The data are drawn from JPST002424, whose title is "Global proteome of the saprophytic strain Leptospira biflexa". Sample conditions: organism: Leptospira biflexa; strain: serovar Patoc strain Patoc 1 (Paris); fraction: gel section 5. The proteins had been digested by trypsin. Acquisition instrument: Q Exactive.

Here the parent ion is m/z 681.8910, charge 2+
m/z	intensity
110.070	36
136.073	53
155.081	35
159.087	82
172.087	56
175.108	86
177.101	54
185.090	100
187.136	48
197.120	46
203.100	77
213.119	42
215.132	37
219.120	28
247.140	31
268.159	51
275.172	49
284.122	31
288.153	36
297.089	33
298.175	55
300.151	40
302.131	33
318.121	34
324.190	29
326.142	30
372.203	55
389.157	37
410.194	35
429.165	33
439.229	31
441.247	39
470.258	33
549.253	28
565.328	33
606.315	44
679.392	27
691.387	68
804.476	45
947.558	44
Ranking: {"TTITATLEKLSGK": "low"}
Measured neutral mass: 1361.767 Da
Annotation: 175.11 is a2, 185.09 is b2-H2O, 203.10 is b2, 298.18 is b3-H2O, 470.26 is b5-H2O